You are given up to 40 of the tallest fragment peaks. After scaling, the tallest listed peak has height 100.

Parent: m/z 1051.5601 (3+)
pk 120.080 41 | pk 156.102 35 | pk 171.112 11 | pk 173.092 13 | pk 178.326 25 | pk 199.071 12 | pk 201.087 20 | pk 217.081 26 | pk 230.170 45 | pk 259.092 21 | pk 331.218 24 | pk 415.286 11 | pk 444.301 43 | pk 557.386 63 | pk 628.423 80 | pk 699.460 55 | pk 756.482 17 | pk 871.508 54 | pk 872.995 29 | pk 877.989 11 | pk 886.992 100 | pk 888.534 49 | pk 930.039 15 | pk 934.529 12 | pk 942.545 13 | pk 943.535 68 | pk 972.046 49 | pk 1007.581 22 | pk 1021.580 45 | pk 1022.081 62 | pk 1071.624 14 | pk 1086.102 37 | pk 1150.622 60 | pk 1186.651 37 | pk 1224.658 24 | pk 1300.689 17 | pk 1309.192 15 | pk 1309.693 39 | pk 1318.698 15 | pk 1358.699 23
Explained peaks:
b1+ +[TMT6plex]-T 331.218
b2+ +L 444.301
b3+ +L 557.386
b4+ +A 628.423
b5+ +A 699.460
b6+ +G 756.482
b7+ +D 871.508
b8+ +K[Lactyl] 1071.624
b9+ +D 1186.651
b11+ +GD 1358.699
b13++ +GK[TMT6plex] 886.992
b14++ +I 943.535
b15++ +G 972.046
b16++ +V 1021.580
b17++ +E 1086.102
b18++ +E 1150.622
y2-H2O+ 217.081
b13-H2O++ 877.989
b14-H2O++ 934.529
b21-H2O++ 1309.192
b21-NH3++ 1309.693
int(IG) 171.112
int(AE-CO) 173.092
int(AE) 201.087
int(EE) 259.092
int(GK[TMT6plex]) 415.286
Imm-F 120.080
cleaved tag 230.170
b16++ isotope 1022.081
Putative peptide: [TMT6plex]-TLLAAGDK[Lactyl]DGDGK[TMT6plex]IGVEEFSTLVAES
Conf.: 75%
Measured neutral mass: 3151.658 Da

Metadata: The sample derives from Mus musculus. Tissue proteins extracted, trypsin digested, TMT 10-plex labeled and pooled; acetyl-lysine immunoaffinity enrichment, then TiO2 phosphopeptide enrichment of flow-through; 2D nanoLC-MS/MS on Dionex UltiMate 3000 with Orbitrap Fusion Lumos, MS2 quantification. Recorded for this sample: strain: C57BL/6J; material: quadriceps muscle; extract: TiO2 phosphopeptide enrichment (acetyl-lysine flow-through); sex: male; mixed groups: young, aged, aged + Corylin, pooled reference. Peptides were produced with trypsin as the protease. Instrument = Orbitrap Fusion Lumos.